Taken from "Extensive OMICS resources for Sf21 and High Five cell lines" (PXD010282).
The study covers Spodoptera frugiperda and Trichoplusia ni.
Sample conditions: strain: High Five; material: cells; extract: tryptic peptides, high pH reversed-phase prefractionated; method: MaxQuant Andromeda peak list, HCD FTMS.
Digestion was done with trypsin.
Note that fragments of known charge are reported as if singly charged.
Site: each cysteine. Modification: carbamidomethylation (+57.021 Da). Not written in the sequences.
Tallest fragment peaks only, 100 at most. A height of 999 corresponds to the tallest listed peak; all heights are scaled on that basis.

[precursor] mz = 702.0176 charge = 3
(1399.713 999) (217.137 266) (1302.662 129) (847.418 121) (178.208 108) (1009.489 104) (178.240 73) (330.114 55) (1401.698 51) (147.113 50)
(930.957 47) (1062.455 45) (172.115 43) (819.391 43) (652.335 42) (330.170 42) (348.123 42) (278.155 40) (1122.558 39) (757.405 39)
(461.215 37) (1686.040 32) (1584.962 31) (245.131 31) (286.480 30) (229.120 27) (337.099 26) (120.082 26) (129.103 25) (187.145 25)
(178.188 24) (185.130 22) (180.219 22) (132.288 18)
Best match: MLDTMLPPKDIDDVEIMK
Assignment confidence: probable, 90%
Precursor error: +0.4 ppm | Intensity explained: 62% | Bond coverage: 6 of 17 | Precursor neutral mass: 2103.031 Da | Order taken from the database: M1-L2, D3-T4, M5-L6, P8-I16
Annotation:
| m/z | ion |
|---|---|
| 147.113 | y1 |
| 278.155 | y2 |
| 1302.662 | y11 |
| 1399.713 | y12 |
| 245.131 | b2 |
| 461.215 | b4 |
| 129.103 | y1-H2O |
| 217.137 | a2 |
| 229.120 | LD internal |
| 330.114 | DTM-H2O internal |
| 348.123 | DTM internal |